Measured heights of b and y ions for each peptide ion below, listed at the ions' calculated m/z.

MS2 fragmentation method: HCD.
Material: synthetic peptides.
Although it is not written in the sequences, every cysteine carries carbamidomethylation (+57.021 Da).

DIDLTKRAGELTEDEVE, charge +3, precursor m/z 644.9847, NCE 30
  148.060 (Intensität 100) [y1]
  229.118 (Intensität 25) [b2]
  247.129 (Intensität 20) [y2]
  344.145 (Intensität 30) [b3]
  457.229 (Intensität 5) [b4]
  550.291 (Intensität 2) [b10^2+]
  558.277 (Intensität 6) [b5]
  606.833 (Intensität 4) [b11^2+]
  657.357 (Intensität 6) [b12^2+]
  686.372 (Intensität 2) [b6]
  721.878 (Intensität 15) [b13^2+]
  779.391 (Intensität 67) [b14^2+]
  842.473 (Intensität 2) [b7]
  843.913 (Intensität 67) [b15^2+]
  893.447 (Intensität 8) [b16^2+]
  970.532 (Intensität 2) [b9]
  1099.574 (Intensität 4) [b10]
  1557.776 (Intensität 2) [b14]

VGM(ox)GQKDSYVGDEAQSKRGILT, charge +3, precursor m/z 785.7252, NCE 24
  120.066 (Intensität 9) [y1]
  157.097 (Intensität 7) [b2]
  233.150 (Intensität 26) [y2]
  304.133 (Intensität 16) [b3]
  361.154 (Intensität 6) [b4]
  387.745 (Intensität 10) [y7^2+]
  451.775 (Intensität 13) [y8^2+]
  487.293 (Intensität 54) [y9^2+]
  489.213 (Intensität 17) [b5]
  491.719 (Intensität 17) [b9^2+]
  541.253 (Intensität 16) [b10^2+]
  551.814 (Intensität 100) [y10^2+]
  559.356 (Intensität 19) [y5]
  569.763 (Intensität 4) [b11^2+]
  609.328 (Intensität 10) [y11^2+]
  617.308 (Intensität 7) [b6]
  627.277 (Intensität 36) [b12^2+]
  637.839 (Intensität 42) [y12^2+]
  691.798 (Intensität 38) [b13^2+]
  727.317 (Intensität 28) [b14^2+]
  732.334 (Intensität 16) [b7]
  768.904 (Intensität 9) [y14^2+]
  774.483 (Intensität 49) [y7]
  791.346 (Intensität 16) [b15^2+]
  812.420 (Intensität 41) [y15^2+]
  819.367 (Intensität 9) [b8]
  834.862 (Intensität 6) [b16^2+]
  869.934 (Intensität 49) [y16^2+]
  898.910 (Intensität 6) [b17^2+]
  902.542 (Intensität 35) [y8]
  933.981 (Intensität 51) [y17^2+]
  973.579 (Intensität 23) [y9]
  976.960 (Intensität 12) [b18^2+]
  982.430 (Intensität 38) [b9]
  998.011 (Intensität 9) [y18^2+]
  1026.521 (Intensität 35) [y19^2+]
  1062.013 (Intensität 23) [b20^2+]
  1081.498 (Intensität 23) [b10]
  1102.621 (Intensität 9) [y10]
  1128.550 (Intensität 7) [y21^2+]
  1138.520 (Intensität 6) [b11]
  1217.648 (Intensität 6) [y11]
  1253.547 (Intensität 26) [b12]
  1274.670 (Intensität 25) [y12]
  1382.589 (Intensität 9) [b13]
  1453.626 (Intensität 7) [b14]

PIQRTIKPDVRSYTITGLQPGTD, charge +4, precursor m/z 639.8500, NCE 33
  134.045 (Intensität 9) [y1]
  211.144 (Intensität 5) [b2]
  235.092 (Intensität 24) [y2]
  292.114 (Intensität 7) [y3]
  298.679 (Intensität 2) [b5^2+]
  339.203 (Intensität 2) [b3]
  389.167 (Intensität 81) [y4]
  419.269 (Intensität 5) [b7^2+]
  495.304 (Intensität 2) [b4]
  525.309 (Intensität 3) [b9^2+]
  552.646 (Intensität 11) [b14^3+]
  590.340 (Intensität 6) [b15^3+]
  596.352 (Intensität 2) [b5]
  624.023 (Intensität 9) [b16^3+]
  643.030 (Intensität 22) [b17^3+]
  652.893 (Intensität 2) [b11^2+]
  680.725 (Intensität 2) [b18^3+]
  709.436 (Intensität 6) [b6]
  723.411 (Intensität 3) [b19^3+]
  777.941 (Intensität 3) [b13^2+]
  820.447 (Intensität 3) [y22^3+]
  828.465 (Intensität 17) [b14^2+]
  837.531 (Intensität 7) [b7]
  885.007 (Intensität 15) [b15^2+]
  935.531 (Intensität 7) [b16^2+]
  964.042 (Intensität 100) [b17^2+]
  1020.584 (Intensität 30) [b18^2+]
  1049.610 (Intensität 19) [b9]
  1084.613 (Intensität 4) [b19^2+]

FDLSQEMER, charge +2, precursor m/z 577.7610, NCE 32
  175.119 (Intensität 35) [y1]
  263.103 (Intensität 53) [b2]
  304.162 (Intensität 8) [y2]
  376.187 (Intensität 8) [b3]
  435.202 (Intensität 15) [y3]
  446.713 (Intensität 2) [y7^2+]
  564.245 (Intensität 29) [y4]
  692.303 (Intensität 37) [y5]
  779.335 (Intensität 100) [y6]
  892.419 (Intensität 70) [y7]
  1007.446 (Intensität 33) [y8]

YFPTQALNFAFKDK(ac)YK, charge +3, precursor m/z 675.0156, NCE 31
  147.113 (Intensität 15) [y1]
  310.176 (Intensität 11) [y2]
  311.139 (Intensität 19) [b2]
  480.282 (Intensität 10) [y3]
  544.792 (Intensität 4) [y8^2+]
  595.309 (Intensität 16) [y4]
  601.814 (Intensität 10) [y9^2+]
  658.356 (Intensität 17) [y10^2+]
  693.874 (Intensität 31) [y11^2+]
  723.404 (Intensität 15) [y5]
  757.904 (Intensität 29) [y12^2+]
  808.428 (Intensität 60) [y13^2+]
  856.954 (Intensität 100) [y14^2+]
  857.435 (Intensität 42) [b14^2+]
  870.472 (Intensität 21) [y6]
  941.509 (Intensität 30) [y7]
  1088.578 (Intensität 22) [y8]
  1202.620 (Intensität 32) [y9]
  1315.704 (Intensität 13) [y10]
  1386.742 (Intensität 17) [y11]

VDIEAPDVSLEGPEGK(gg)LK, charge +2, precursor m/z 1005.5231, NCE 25
  147.113 (Intensität 2) [y1]
  215.103 (Intensität 3) [b2]
  260.197 (Intensität 3) [y2]
  328.187 (Intensität 10) [b3]
  457.229 (Intensität 16) [b4]
  502.335 (Intensität 1) [y3]
  528.266 (Intensität 32) [b5]
  559.356 (Intensität 6) [y4]
  625.319 (Intensität 2) [b6]
  740.346 (Intensität 4) [b7]
  741.894 (Intensität 51) [y13^2+]
  777.412 (Intensität 36) [y14^2+]
  785.452 (Intensität 9) [y6]
  839.415 (Intensität 14) [b8]
  841.933 (Intensität 10) [y15^2+]
  842.473 (Intensität 34) [y7]
  898.475 (Intensität 12) [y16^2+]
  926.447 (Intensität 4) [b9]
  955.989 (Intensität 2) [y17^2+]
  971.516 (Intensität 20) [y8]
  1039.531 (Intensität 2) [b10]
  1084.600 (Intensität 14) [y9]
  1168.573 (Intensität 5) [b11]
  1171.632 (Intensität 40) [y10]
  1270.700 (Intensität 9) [y11]
  1385.727 (Intensität 4) [y12]
  1482.780 (Intensität 100) [y13]
  1553.817 (Intensität 14) [y14]
  1682.859 (Intensität 3) [y15]

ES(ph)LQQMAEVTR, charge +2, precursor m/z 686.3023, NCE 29
  175.119 (Intensität 19) [y1]
  276.167 (Intensität 23) [y2]
  297.048 (Intensität 2) [b2]
  375.235 (Intensität 23) [y3]
  410.132 (Intensität 3) [b3]
  481.740 (Intensität 9) [y8^2+]
  504.278 (Intensität 39) [y4]
  575.315 (Intensität 80) [y5]
  706.355 (Intensität 85) [y6]
  834.414 (Intensität 100) [y7]
  962.472 (Intensität 27) [y8]
  1075.556 (Intensität 4) [y9]

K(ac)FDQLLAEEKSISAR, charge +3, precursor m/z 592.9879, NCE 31
  175.119 (Intensität 7) [y1]
  246.156 (Intensität 2) [y2]
  318.181 (Intensität 19) [b2]
  331.203 (Intensität 5) [y6^2+]
  333.188 (Intensität 14) [y3]
  395.725 (Intensität 7) [y7^2+]
  433.208 (Intensität 13) [b3]
  446.272 (Intensität 8) [y4]
  460.246 (Intensität 3) [y8^2+]
  495.764 (Intensität 23) [y9^2+]
  533.304 (Intensität 43) [y5]
  552.306 (Intensität 29) [y10^2+]
  561.267 (Intensität 10) [b4]
  608.848 (Intensität 22) [y11^2+]
  661.399 (Intensität 21) [y6]
  672.878 (Intensität 17) [y12^2+]
  674.351 (Intensität 16) [b5]
  730.391 (Intensität 100) [y13^2+]
  787.435 (Intensität 6) [b6]
  790.442 (Intensität 21) [y7]
  803.925 (Intensität 55) [y14^2+]
  858.472 (Intensität 2) [b7]
  919.484 (Intensität 28) [y8]
  990.521 (Intensität 55) [y9]
  1103.605 (Intensität 26) [y10]
  1216.690 (Intensität 8) [y11]

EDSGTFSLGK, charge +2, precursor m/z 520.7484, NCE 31
  147.113 (Intensität 15) [y1]
  204.134 (Intensität 87) [y2]
  245.077 (Intensität 24) [b2]
  317.218 (Intensität 44) [y3]
  326.687 (Intensität 4) [y6^2+]
  332.109 (Intensität 1) [b3]
  398.714 (Intensität 2) [y8^2+]
  404.250 (Intensität 100) [y4]
  551.319 (Intensität 94) [y5]
  652.366 (Intensität 46) [y6]
  709.388 (Intensität 55) [y7]
  796.420 (Intensität 66) [y8]
  911.447 (Intensität 14) [y9]